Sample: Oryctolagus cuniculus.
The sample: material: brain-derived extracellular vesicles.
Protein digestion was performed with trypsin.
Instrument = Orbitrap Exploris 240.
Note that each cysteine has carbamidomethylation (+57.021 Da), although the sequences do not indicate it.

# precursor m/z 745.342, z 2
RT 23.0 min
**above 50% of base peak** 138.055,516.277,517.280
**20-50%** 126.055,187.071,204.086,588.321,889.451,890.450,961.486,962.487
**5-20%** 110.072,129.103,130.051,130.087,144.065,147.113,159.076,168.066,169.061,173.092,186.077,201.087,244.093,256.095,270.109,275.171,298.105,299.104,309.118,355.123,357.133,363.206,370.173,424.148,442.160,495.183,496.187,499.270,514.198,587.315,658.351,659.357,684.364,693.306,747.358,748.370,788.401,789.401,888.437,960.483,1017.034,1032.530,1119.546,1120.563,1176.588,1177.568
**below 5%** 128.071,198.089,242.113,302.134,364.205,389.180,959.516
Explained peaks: 147.113 -> y1, 275.171 -> y3, 516.277 -> y6, 587.315 -> y7, 658.351 -> y8, 888.437 -> y10, 187.071 -> b2, 129.103 -> y1-H2O, 130.087 -> y1-NH3, 169.061 -> b2-H2O, 298.105 -> b3-H2O, 355.123 -> b4-H2O, 442.160 -> b5-H2O, 159.076 -> a2, 242.113 -> int. PGS, 244.093 -> int. GEG, 302.134 -> int. ATE, 370.173 -> int. PGSGA
Rank 1: EGEGSAATEAAPGSGAK
How sure: highly likely, 90%
Runners-up: none
Modifications: none
Formula: C59H96N18O27
Intensity explained: 29%
Bonds covered: 7 of 16